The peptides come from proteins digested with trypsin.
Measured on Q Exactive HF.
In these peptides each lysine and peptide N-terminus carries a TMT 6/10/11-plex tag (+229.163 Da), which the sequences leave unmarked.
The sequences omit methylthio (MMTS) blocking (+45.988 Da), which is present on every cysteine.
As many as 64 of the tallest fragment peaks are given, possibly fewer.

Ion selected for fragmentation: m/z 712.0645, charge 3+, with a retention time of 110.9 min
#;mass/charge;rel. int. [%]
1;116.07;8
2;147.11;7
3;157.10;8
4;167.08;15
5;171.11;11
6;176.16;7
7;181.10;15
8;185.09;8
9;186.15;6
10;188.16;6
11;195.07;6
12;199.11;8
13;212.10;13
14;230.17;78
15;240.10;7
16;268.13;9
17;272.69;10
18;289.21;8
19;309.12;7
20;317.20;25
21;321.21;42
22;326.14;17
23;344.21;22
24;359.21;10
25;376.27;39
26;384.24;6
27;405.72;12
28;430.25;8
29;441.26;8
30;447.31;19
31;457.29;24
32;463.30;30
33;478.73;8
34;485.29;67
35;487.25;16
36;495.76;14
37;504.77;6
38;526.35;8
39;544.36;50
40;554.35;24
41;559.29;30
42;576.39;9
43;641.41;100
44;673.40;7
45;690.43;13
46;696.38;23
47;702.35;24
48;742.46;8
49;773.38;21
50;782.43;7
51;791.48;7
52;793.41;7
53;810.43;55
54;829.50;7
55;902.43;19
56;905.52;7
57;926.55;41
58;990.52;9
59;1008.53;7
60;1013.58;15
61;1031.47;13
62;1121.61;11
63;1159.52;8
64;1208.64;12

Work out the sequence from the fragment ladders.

For the precursor at m/z 712.0645 in charge state 3+, the neutral mass is 2133.172 Da.

y series, C-terminal end first, starting from the mass of water plus a proton (19.018):
y1 376.27: +357.25 = K(+229.16)
y2 447.31: +71.04 = A
y3 544.36: +97.05 = P
y4 641.41: +97.05 = P
y5 742.46: +101.05 = T
y6 829.50: +87.04 = S
y7 926.55: +97.05 = P
y8 1013.58: +87.03 = S
Last y -> MH+ (whole peptide): 1120.60 = residues left unassigned

The b series is read from the N-terminus and starts from a proton (1.007):
b1 317.20: +316.19 = S with the terminal +229.16
b3 485.29: +168.09 = possibly A + P (order not shown)
b5 696.38: +211.09 = possibly N + P (order not shown)
b6 810.43: +114.05 = N
b8 1008.53: +198.10 = possibly P + T (order not shown)
b9 1121.61: +113.08 = L/I
b10 1208.64: +87.03 = S

What the steps support is S[168.09 Da][211.09 Da]N[198.10 Da]LSPSTPPAK; they leave the rest open. Each L may be isoleucine.

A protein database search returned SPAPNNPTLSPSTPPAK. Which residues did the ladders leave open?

168.09: PA, 168.090 by calculation
211.09: PN, 211.096 by calculation
198.10: PT, 198.100 by calculation
Its calculated mass is 2133.184 Da, and the precursor gives 2133.172.

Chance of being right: 99%
What each peak is:
ion	m/z
y1	376.27
y2	447.31
y3	544.36
y3²⁺	272.69
y4	641.41
y4²⁺	321.21
y5	742.46
y6	829.50
y7	926.55
y8	1013.58
b1	317.20
b3	485.29
b5	696.38
b6	810.43
b8	1008.53
b9	1121.61
b10	1208.64
y3-H2O	526.35
b6-NH3	793.41
b8-H2O	990.52
a1	289.21
a3	457.29
a6	782.43
int(SP-CO)	157.10
int(SP-H2O)	167.08
int(PT-CO)	171.11
int(PT-H2O)	181.10
int(SP)	185.09
int(PT)	199.11
int(PN)	212.10
int(PNN)	326.14
cleaved tag	230.17